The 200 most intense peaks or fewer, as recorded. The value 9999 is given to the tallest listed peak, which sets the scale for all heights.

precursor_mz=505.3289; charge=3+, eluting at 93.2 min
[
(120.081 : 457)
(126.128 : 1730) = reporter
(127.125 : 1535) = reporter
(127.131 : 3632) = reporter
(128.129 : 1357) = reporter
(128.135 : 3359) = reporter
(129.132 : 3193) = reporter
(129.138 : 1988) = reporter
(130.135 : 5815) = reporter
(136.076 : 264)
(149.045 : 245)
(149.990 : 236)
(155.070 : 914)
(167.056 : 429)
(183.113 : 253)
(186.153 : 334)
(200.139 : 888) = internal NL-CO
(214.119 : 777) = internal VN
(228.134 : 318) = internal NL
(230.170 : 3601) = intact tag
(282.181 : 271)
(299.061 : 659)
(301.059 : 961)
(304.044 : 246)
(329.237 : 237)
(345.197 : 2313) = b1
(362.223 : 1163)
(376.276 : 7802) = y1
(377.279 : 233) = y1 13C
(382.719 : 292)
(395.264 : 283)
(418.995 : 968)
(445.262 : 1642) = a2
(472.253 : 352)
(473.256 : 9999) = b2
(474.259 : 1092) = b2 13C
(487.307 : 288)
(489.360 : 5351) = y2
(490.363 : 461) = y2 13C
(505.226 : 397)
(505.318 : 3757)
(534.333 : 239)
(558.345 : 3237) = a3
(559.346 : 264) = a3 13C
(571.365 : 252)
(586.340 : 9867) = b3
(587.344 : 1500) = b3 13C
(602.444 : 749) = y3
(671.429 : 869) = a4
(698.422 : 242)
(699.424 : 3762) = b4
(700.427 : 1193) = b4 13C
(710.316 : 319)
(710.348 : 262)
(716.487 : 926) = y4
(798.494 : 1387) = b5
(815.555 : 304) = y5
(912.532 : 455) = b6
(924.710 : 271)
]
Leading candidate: [TMT6plex]-DQLIVNLLK[TMT6plex] (0.99)
Modifications: a TMT 6/10/11-plex tag on the N-terminus and a TMT 6/10/11-plex tag on K9
Theoretical neutral mass: 1512.9645 Da
Error: +0.2 ppm
Matched intensity: 85%
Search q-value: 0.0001
Protein match: L-lactate dehydrogenase A chain (Ldha, P06151)
Residues: 6-14
Species: Mus musculus
Order taken from the database: none

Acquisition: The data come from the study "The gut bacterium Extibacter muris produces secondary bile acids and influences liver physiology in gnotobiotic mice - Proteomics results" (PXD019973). The sample was taken from Mus musculus. Peptides were produced with trypsin as the protease. The instrument in this experiment was Q Exactive HF.